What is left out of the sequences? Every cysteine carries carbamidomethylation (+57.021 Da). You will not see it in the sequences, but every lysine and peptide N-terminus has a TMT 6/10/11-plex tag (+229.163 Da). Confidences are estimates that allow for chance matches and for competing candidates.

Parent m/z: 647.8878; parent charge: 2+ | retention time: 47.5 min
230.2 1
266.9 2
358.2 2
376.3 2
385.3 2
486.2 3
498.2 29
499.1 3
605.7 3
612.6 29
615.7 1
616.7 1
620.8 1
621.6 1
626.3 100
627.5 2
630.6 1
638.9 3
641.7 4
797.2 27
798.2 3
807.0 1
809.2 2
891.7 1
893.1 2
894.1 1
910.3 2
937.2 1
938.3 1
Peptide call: QQPVDIPLR (confidence 0.95)
Modified residues: only the fixed ones
Monoisotopic mass: 1293.7608 Da
Explained intensity: 32%
Backbone bonds with an ion: 4 of 8
Species: Mus musculus
Precursor neutral mass: 1293.761 Da
Annotated peaks:
b1+	358.2
b2+	486.2
y4+	498.2
y4+ M+1	499.1
parent-H2O++	638.9
b5+	797.2
b5+ M+1	798.2
y7+	809.2
b6+	910.3

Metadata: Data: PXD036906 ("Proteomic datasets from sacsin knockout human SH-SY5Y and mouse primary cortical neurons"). The specimen is from Mus musculus. The sample was digested using trypsin. The peptide ions were fragmented by CID. Fragments were measured at unit resolution, so match them within 0.5 m/z.